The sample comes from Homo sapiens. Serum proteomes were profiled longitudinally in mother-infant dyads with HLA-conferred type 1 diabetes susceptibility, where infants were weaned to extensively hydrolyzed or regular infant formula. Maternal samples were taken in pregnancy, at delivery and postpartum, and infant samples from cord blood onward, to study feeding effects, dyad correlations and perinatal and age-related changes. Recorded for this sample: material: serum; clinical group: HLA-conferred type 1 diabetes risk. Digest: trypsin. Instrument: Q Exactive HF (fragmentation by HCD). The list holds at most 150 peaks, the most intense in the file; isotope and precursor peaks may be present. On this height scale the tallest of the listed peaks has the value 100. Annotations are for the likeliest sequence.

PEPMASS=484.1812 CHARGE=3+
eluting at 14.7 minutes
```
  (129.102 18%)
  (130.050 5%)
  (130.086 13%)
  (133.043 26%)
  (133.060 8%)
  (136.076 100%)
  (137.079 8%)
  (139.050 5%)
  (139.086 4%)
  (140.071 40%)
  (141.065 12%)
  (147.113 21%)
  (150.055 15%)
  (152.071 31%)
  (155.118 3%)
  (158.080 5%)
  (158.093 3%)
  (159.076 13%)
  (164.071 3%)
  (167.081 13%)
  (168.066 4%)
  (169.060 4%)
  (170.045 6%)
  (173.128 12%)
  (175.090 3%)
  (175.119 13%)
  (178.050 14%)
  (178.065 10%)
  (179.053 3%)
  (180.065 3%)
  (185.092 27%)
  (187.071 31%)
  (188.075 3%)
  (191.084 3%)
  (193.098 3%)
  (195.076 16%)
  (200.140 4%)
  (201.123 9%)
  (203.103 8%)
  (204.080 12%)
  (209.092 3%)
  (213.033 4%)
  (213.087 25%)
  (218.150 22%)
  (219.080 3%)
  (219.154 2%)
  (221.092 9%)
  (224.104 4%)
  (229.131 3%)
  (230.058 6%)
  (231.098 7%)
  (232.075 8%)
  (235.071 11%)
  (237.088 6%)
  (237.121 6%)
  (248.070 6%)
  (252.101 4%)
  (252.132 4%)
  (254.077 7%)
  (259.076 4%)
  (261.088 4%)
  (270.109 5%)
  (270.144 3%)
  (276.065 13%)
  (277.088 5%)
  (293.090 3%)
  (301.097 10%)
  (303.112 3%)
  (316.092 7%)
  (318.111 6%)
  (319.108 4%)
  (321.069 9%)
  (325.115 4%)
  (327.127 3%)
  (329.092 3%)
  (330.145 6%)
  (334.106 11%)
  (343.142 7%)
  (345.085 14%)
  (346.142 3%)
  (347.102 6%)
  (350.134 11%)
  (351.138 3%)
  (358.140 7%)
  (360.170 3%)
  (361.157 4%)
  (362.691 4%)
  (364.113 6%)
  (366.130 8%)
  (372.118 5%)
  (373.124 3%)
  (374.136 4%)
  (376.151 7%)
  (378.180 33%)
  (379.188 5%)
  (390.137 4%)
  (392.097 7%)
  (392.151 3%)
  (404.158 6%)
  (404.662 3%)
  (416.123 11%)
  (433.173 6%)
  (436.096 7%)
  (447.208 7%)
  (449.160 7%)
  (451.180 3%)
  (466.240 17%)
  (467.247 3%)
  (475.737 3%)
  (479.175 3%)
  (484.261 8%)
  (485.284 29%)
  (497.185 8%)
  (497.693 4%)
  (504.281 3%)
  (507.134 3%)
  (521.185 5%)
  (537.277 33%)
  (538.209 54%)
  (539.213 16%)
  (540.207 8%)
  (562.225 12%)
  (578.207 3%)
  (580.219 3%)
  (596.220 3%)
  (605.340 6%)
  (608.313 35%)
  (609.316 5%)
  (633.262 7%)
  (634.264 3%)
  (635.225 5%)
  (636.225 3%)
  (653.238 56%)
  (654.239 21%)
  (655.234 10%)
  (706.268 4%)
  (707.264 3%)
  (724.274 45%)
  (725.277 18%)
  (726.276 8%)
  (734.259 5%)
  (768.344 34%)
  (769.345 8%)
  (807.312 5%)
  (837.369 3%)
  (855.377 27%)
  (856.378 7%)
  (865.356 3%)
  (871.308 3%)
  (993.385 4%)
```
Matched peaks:
147.113,y1 +K
218.150,y2 +A
378.180,y3 +C(+57.02)
538.209,y4 +C(+57.02)
653.238,y5 +D
724.274,y6 +A
871.308,y7 +M(+15.99)
231.098,b2 +ET
451.180,b4 +YG
580.219,b5 +E
129.102,y1-H2O
130.086,y1-NH3
200.140,y2-H2O
201.123,y2-NH3
360.170,y3-H2O
361.157,y3-NH3
521.185,y4-NH3
635.225,y5-H2O
706.268,y6-H2O
807.312,y7-CH4SO
213.087,b2-H2O
376.151,b3-H2O
433.173,b4-H2O
203.103,a2
334.106,int(GEM(+15.99))
347.102,int(ADC(+57.02))
350.134,int(YGE)
436.096,int(DC(+57.02)C(+57.02))
507.134,int(ADC(+57.02)C(+57.02))
133.043,imm. C(cam)
136.076,imm. Y
137.079,imm. Y isotope
219.154,y2 isotope
351.138,int(YGE) isotope
539.213,y4 isotope
636.225,y5-H2O isotope
654.239,y5 isotope
707.264,y6-H2O isotope
725.277,y6 isotope
726.276,y6 2nd isotope
Potential peptides:
1) ETYGEM(+15.99)ADC(+57.02)C(+57.02)AK (prob. 0.99)
Molecular formula: C56H87N15O24S3; Precursor mass error: +0.5 ppm; Backbone bonds with an ion: 9 of 11; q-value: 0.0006; Protein match: Albumin (ALB, P02768); Taxon: Homo sapiens